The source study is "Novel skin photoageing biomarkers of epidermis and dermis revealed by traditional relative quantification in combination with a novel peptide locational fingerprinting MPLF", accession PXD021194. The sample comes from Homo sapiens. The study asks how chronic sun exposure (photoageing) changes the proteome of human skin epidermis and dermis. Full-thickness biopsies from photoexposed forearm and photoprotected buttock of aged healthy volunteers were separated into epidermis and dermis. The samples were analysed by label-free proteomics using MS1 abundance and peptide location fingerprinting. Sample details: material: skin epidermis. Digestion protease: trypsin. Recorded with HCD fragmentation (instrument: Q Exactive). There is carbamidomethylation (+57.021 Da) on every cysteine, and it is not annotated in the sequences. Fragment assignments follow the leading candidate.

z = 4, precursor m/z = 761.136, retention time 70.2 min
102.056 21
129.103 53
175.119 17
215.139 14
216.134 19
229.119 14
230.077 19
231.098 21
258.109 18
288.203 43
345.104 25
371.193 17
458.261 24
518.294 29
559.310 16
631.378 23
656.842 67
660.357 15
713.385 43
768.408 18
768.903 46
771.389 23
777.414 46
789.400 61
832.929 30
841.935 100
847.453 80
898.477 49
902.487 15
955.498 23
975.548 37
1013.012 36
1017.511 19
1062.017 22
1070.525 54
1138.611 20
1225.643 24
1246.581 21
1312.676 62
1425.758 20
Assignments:
immonium E: 102.056
y1: 175.119
internal LT: 215.139
b2: 216.134
internal ID: 229.119
internal N(deam)N: 230.077
internal TE: 231.098
internal EQ: 258.109
y2: 288.203
internal DN(deam)N: 345.104
internal IEQ: 371.193
b4: 458.261
y4: 518.294
b5: 559.310
y5: 631.378
y11²⁺: 656.842
b6: 660.357
y12²⁺: 713.385
y13-H2O²⁺: 768.408
y13-NH3²⁺: 768.903
b7-H2O: 771.389
y13²⁺: 777.414
b7: 789.400
y14-H2O²⁺: 832.929
y14²⁺: 841.935
y7: 847.453
y15²⁺: 898.477
b8: 902.487
y16²⁺: 955.498
y8: 975.548
y17²⁺: 1013.012
b9: 1017.511
y18-NH3²⁺: 1062.017
y18²⁺: 1070.525
y9: 1138.611
y10: 1225.643
b11: 1246.581
y11: 1312.676
y12: 1425.758
Top candidate: SKELTTEIDN(deam)NIEQISSYKSEITELR
Posterior probability: 0.80
Could also be: SKELTTEIDNN(deam)IEQISSYKSEITELR (confidence 0.15)
Too few site-determining ions to place the modification firmly.
Protein match: Keratin, type I cytoskeletal 10 (KRT10, P13645)
Protein positions: 344-369